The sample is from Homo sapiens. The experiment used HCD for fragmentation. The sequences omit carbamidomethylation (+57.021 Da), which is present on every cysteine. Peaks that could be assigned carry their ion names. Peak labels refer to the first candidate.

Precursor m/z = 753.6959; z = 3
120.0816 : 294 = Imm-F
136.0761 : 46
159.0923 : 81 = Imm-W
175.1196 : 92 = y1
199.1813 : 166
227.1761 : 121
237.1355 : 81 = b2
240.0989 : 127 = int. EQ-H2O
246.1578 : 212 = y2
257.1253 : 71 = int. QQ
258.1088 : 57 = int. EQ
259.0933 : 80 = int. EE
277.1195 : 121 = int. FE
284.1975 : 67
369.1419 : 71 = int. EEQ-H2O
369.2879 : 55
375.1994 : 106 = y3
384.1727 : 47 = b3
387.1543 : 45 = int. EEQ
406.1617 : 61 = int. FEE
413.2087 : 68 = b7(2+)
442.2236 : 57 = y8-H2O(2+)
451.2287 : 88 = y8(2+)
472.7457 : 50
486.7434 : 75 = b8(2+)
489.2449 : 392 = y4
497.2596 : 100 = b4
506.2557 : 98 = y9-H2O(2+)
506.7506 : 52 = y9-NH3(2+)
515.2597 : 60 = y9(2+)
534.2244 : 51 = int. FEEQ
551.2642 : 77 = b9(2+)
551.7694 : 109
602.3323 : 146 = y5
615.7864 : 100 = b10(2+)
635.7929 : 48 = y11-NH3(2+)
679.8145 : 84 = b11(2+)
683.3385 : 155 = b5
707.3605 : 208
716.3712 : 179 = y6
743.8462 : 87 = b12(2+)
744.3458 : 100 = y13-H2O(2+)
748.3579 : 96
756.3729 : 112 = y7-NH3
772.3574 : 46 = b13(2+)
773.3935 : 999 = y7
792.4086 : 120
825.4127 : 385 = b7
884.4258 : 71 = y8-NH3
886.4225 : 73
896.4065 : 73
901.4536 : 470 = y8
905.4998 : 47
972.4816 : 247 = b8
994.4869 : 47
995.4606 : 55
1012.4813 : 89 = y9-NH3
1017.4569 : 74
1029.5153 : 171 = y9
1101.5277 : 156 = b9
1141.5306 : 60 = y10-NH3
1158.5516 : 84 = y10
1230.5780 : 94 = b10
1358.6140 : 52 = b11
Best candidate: VHM[+15.9949]LWAAFEEQQGNINEAR
P(correct): 99%
Chemical formula: C98H147N29O31S | Theoretical neutral mass: 2258.0539 Da | Cleavages seen: 16 of 18 | Species: Homo sapiens | Observed mass: 2258.066 Da